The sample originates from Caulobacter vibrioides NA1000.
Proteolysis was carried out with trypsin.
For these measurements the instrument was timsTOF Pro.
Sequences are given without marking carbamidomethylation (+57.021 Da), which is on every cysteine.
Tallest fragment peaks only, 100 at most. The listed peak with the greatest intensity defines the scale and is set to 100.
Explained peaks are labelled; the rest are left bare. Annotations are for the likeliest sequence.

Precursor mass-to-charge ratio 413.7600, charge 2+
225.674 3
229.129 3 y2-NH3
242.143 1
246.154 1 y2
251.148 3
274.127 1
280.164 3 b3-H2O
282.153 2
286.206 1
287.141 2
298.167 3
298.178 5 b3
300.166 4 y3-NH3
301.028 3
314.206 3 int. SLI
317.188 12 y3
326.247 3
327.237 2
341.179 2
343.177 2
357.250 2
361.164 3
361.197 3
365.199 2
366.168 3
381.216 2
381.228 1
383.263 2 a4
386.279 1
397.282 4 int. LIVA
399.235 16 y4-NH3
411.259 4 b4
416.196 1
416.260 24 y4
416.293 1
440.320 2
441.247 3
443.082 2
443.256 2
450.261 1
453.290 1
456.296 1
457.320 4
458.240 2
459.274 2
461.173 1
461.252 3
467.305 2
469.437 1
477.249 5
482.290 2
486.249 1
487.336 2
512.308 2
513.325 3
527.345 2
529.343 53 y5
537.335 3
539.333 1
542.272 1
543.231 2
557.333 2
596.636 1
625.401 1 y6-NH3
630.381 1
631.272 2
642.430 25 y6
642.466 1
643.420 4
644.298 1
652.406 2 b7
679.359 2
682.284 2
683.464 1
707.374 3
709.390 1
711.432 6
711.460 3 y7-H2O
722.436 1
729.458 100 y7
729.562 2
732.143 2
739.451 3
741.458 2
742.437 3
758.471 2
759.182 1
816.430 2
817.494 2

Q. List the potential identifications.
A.
#1 PSLIVAAR [0.99]